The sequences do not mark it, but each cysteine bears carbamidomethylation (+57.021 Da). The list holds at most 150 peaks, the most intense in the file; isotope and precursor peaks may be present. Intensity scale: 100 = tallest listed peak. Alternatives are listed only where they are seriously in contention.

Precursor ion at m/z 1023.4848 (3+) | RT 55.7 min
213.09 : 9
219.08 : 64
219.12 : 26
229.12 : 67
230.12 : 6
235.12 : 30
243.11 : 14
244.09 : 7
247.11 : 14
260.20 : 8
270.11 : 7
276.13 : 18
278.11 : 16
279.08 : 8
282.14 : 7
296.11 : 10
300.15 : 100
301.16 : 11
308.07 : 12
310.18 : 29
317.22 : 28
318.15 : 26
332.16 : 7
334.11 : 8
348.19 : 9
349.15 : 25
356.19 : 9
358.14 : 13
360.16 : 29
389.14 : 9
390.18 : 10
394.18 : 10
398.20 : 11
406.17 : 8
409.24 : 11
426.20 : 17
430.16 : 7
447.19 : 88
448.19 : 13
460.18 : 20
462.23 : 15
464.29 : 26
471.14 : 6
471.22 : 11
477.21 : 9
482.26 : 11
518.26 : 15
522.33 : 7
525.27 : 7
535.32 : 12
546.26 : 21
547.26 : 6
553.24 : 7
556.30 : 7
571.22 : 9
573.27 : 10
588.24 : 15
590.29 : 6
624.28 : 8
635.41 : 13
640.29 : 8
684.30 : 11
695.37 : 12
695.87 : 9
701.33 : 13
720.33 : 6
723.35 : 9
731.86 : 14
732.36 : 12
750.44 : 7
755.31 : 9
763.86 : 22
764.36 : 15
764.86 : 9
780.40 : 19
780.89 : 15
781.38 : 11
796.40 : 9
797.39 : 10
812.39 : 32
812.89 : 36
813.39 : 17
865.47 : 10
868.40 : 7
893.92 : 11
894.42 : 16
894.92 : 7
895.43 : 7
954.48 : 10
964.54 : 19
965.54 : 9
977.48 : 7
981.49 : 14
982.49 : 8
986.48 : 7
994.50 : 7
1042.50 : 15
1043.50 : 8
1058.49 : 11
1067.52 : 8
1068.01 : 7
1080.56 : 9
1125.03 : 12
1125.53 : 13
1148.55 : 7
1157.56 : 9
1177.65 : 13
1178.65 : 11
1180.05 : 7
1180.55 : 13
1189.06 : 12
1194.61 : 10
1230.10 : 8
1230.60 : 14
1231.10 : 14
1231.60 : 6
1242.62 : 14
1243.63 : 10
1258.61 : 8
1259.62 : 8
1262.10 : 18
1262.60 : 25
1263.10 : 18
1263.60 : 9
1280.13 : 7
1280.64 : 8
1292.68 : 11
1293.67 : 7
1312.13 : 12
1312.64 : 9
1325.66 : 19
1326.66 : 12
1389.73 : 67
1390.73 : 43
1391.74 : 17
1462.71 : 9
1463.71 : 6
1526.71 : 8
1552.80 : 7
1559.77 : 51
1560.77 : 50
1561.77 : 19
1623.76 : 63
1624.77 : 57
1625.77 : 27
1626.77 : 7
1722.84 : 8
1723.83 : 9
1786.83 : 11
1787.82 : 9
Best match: DIAM[+15.9949]VFQNYALYPHMTVFDNM[+15.9949]AFGLK [45%]; DIAM[+15.9949]VFQNYALYPHM[+15.9949]TVFDNMAFGLK [25%]
Too few site-determining ions to place the modification firmly.
Fragment matches for the leading candidate: 260.20 (y(2)) | 317.22 (y(3)) | 464.29 (y(4)) | 535.32 (y(5)) | 796.40 (y(7)) | 1058.49 (y(9)) | 1157.56 (y(10)) | 1258.61 (y(11)) | 1526.71 (y(13)) | 763.86 (y(13)++) | 1623.76 (y(14)) | 812.39 (y(14)++) | 1786.83 (y(15)) | 893.92 (y(15)++) | 1067.52 (y(18)++) | 1262.10 (y(21)++) | 229.12 (b(2)) | 300.15 (b(3)) | 447.19 (b(4)) | 546.26 (b(5)) | 994.50 (y(9)-CH4SO) | 1194.61 (y(11)-CH4SO) | 1325.66 (y(12)-CH4SO) | 1462.71 (y(13)-CH4SO) | 731.86 (y(13)-CH4SO++) | 1559.77 (y(14)-CH4SO) | 1180.05 (y(20)-NH3++) | 1230.10 (y(21)-CH4SO++) | 282.14 (b(3)-H2O) | 482.26 (b(5)-CH4SO) | 518.26 (a(5)) | 276.13 (internal-AFG) | 318.15 (internal-AM[+15.9949]V) | 332.16 (internal-IAM[+15.9949]) | 348.19 (internal-YAL) | 349.15 (internal-NYA) | 390.18 (internal-FQN) | 394.18 (internal-M[+15.9949]VF) | 406.17 (internal-QNY) | 462.23 (internal-NYAL) | 477.21 (internal-QNYA) | 553.24 (internal-FQNY) | 230.12 (b(2) M+1) | 301.16 (b(3) M+1) | 448.19 (b(4) M+1) | 547.26 (b(5) M+1) | 732.36 (y(13)-CH4SO++ M+1) | 764.36 (y(13)++ M+1) | 764.86 (y(13)++ M+2) | 812.89 (y(14)++ M+1) | 813.39 (y(14)++ M+2) | 894.42 (y(15)++ M+1) | 894.92 (y(15)++ M+2) | 895.43 (y(15)++ M+3) | 1068.01 (y(18)++ M+1) | 1180.55 (y(20)-NH3++ M+1) | 1230.60 (y(21)-CH4SO++ M+1) | 1231.10 (y(21)-CH4SO++ M+2) | 1231.60 (y(21)-CH4SO++ M+3) | 1259.62 (y(11) M+1) | 1262.60 (y(21)++ M+1) | 1263.10 (y(21)++ M+2) | 1263.60 (y(21)++ M+3) | 1326.66 (y(12)-CH4SO M+1) | 1463.71 (y(13)-CH4SO M+1) | 1560.77 (y(14)-CH4SO M+1) | 1561.77 (y(14)-CH4SO M+2) | 1624.77 (y(14) M+1) | 1625.77 (y(14) M+2) | 1626.77 (y(14) M+3)

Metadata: Peptides were generated by digestion with trypsin. Acquired on Q Exactive with HCD.